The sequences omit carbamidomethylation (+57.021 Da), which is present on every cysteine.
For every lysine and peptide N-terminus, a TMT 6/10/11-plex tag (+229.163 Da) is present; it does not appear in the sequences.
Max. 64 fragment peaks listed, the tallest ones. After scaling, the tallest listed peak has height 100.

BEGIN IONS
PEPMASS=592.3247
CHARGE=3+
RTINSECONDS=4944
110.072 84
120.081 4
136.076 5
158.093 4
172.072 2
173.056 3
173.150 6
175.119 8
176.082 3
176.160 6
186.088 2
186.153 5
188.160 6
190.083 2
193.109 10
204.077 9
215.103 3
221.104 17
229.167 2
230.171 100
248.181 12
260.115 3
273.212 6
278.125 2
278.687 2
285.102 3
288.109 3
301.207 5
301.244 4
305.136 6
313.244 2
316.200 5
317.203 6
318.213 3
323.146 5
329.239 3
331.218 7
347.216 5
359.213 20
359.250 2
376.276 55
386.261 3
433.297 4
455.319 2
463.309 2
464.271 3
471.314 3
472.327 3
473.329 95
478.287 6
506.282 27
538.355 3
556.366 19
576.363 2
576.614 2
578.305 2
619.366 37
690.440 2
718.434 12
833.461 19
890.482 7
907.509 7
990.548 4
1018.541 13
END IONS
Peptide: EFLVDGQHM(+15.99)PK (99%)
PTMs: oxidation on M9
Chemical formula: C74[13C]8H129N17[15N]2O22S
Calculated mass: 1773.9489 Da
Precursor error: +1.9 ppm
Matched intensity: 75%
Backbone bonds with an ion: 10 of 10
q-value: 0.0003
Precursor neutral mass: 1773.952 Da
Residues whose order the peaks leave open: none
Peaks accounted for: 110.072: imm. H | 120.081: imm. F | 158.093: int(GQ-CO) | 173.056: int(DG) | 186.088: int(GQ) | 215.103: int(VD) | 230.171: cleaved tag | 285.102: int(HM(+15.99)) | 323.146: int(GQH) | 331.218: a1 | 359.213: b1 | 359.250: y1-NH3 | 376.276: y1 | 455.319: y2-H2O | 473.329: y2 | 478.287: a2 | 506.282: b2 | 556.366: y3-CH4SO | 578.305: b8++ | 619.366: b3 | 690.440: a4 | 718.434: b4 | 833.461: b5 | 890.482: b6 | 990.548: a7 | 1018.541: b7

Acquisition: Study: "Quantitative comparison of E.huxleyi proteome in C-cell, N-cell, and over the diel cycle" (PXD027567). This sample is of Emiliania huxleyi origin. The digest was prepared with trypsin. Instrument = Q Exactive HF; fragmentation = HCD.